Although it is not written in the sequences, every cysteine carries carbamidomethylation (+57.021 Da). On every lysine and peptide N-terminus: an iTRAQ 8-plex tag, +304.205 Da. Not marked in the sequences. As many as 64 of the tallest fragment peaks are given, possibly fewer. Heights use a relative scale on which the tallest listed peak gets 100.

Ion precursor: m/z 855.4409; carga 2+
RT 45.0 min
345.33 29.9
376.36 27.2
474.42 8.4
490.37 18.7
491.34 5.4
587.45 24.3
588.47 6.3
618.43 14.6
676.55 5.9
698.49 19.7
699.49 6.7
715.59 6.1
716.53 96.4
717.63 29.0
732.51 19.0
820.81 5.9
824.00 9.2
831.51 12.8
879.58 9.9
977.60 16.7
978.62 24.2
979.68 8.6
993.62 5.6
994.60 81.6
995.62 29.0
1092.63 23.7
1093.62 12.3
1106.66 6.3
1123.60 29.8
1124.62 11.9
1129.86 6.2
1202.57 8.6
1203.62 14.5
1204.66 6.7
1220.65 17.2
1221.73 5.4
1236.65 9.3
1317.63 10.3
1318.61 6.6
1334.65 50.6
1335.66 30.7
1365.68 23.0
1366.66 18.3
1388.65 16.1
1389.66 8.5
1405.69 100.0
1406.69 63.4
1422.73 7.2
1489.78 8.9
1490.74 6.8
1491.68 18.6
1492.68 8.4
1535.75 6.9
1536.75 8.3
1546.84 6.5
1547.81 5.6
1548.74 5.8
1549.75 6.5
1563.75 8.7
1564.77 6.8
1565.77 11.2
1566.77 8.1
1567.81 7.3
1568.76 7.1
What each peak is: 345.33 is y3, 474.42 is y4, 587.45 is y5, 716.53 is y6, 831.51 is y7, 978.62 is y8, 1092.63 is y9, 1220.65 is y10, 1334.65 is y11, 376.36 is b1, 490.37 is b2, 618.43 is b3, 732.51 is b4, 879.58 is b5, 994.60 is b6, 1123.60 is b7, 1236.65 is b8, 1365.68 is b9, 1422.73 is b10, 1535.75 is b11, 698.49 is y6-H2O, 1203.62 is y10-NH3, 1317.63 is y11-NH3, 715.59 is b4-NH3, 977.60 is b6-NH3, 1106.66 is b7-NH3, 1405.69 is b10-NH3, 491.34 is b2 isotope, 588.47 is y5 isotope, 717.63 is y6 isotope, 979.68 is y8 isotope, 995.62 is b6 isotope, 1093.62 is y9 isotope, 1124.62 is b7 isotope, 1204.66 is y10-NH3 isotope, 1221.73 is y10 isotope, 1318.61 is y11-NH3 isotope, 1335.66 is y11 isotope, 1366.66 is b9 isotope, 1406.69 is b10-NH3 isotope
Top candidate: ANQNFDEIEGIR, probability 0.99
PTMs: only the fixed ones; Molecular formula: C66[13C]7H116N21[15N]O25; Backbone bonds with an ion: 11 of 11; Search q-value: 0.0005; Neutral mass: 1708.867 Da

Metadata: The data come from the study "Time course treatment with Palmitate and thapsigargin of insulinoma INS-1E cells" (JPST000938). In terms of species, the sample is from Rattus rattus. Rat INS-1E insulinoma cells were treated with palmitate or thapsigargin over a time course (0, 4, 16, 24 h) in biological duplicate, each set labelled with iTRAQ 8-plex. The study maps the beta-cell proteome response to lipotoxicity and ER stress. Enzymatic digestion was performed using trypsin. Instrument: LTQ Orbitrap Velos; fragmentation: CID. MS2 resolution: low (0.5 m/z tolerance).